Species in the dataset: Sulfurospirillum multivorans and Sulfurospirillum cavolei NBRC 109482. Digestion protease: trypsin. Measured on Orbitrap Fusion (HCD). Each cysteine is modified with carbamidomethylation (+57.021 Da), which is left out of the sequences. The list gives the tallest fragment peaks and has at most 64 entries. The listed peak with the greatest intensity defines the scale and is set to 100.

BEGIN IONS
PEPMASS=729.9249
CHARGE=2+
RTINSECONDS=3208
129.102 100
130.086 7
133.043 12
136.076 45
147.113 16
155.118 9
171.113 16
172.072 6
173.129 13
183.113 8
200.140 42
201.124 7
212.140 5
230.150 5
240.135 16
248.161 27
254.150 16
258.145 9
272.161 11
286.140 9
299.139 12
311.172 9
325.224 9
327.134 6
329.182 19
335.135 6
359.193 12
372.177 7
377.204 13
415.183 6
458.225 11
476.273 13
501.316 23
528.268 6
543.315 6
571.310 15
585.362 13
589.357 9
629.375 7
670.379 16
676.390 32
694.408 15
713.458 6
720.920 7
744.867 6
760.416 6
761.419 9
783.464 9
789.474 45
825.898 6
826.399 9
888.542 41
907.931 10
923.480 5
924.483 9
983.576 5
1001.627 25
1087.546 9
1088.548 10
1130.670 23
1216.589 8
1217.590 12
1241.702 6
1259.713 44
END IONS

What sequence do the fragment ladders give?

Precursor: m/z 729.9249; charge: 2+; neutral mass: 1457.835 Da.

y series read C-terminus first; origin at water plus a proton (19.018):
y1 147.113: +128.095 = K
y2 248.161: +101.048 = T
y3 377.204: +129.043 = E
y4 476.273: +99.069 = V
y5 589.357: +113.084 = L/I
y6 676.390: +87.033 = S
y7 789.474: +113.084 = L/I
y8 888.542: +99.068 = V
y9 1001.627: +113.085 = L/I
y10 1130.670: +129.043 = E
y11 1259.713: +129.043 = E
Beyond the last y ion, up to the whole peptide (MH+): 199.13 = a gap, perhaps A + K

b series | from N-terminus | start H+ (1.007):
b2 200.140: +199.133 = a gap, perhaps A + K
b3 329.182: +129.042 = E
b4 458.225: +129.043 = E
b5 571.310: +113.085 = L/I
b6 670.379: +99.069 = V
b7 783.464: +113.085 = L/I
b9 983.576: +200.112 = a gap, perhaps L/I + S, or T + V

That gives [199.133 Da]EELVLSLVETK; these steps do not settle the rest. L = Leu or Ile.

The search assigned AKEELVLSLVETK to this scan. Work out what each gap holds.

199.133: AK, 199.132 by calculation
Total: 1457.834 Da calculated, 1457.835 Da from the precursor.

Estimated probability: 99%
Interpreted peaks:
ion	m/z
y1-18	129.102
y1-17	130.086
y1	147.113
internal LS-28	173.129
b2-17	183.113
b2	200.140
internal LS	201.124
y2-18	230.150
internal KE-18	240.135
y2	248.161
internal KE	258.145
b3-18	311.172
b3	329.182
y3-18	359.193
internal EEL	372.177
y3	377.204
b4	458.225
y4	476.273
y9^2	501.316
a5	543.315
b5	571.310
y5	589.357
b6	670.379
y6	676.390
y12^2	694.408
precursor-18^2	720.920
b7	783.464
y7	789.474
y8	888.542
b9	983.576
y9	1001.627
y10	1130.670
y11-18	1241.702
y11	1259.713